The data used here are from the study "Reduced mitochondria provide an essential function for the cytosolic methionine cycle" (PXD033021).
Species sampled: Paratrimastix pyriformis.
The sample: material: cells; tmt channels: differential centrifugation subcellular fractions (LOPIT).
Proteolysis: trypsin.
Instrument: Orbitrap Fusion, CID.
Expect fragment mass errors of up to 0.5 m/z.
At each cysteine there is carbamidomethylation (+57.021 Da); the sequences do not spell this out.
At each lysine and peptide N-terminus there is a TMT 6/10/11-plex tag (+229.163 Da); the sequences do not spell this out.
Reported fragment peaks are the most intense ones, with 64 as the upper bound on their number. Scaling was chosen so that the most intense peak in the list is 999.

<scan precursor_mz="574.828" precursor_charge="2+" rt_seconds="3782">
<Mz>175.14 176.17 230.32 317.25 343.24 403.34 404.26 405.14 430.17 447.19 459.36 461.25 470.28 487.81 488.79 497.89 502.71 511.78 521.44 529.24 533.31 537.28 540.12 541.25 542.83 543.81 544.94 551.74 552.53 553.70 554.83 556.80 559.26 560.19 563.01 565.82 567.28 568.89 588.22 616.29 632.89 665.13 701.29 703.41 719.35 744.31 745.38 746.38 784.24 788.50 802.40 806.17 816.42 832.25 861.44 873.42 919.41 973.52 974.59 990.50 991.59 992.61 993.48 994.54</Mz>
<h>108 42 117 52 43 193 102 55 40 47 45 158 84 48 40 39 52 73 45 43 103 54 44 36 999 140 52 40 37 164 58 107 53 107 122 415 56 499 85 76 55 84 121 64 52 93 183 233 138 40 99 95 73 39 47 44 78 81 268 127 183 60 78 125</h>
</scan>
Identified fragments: 175.14 [y1] | 317.25 [b1] | 430.17 [b2] | 459.36 [a3] | 533.31 [y5] | 565.82 [parent-H2O++] | 616.29 [b4] | 701.29 [y7-H2O] | 703.41 [b5] | 719.35 [y7] | 788.50 [a6] | 816.42 [b6] | 873.42 [b7] | 974.59 [b8]
Plausible peptides:
- SLGESLGTR (99%)
PTMs: only the fixed ones
Source protein: Regulator of MON1-CCZ1 complex N-terminal domain-containing protein (PAPYR_3464, A0ABQ8UPP9)
Location: 16-24
Organism: Paratrimastix pyriformis
Measured neutral mass: 1147.641 Da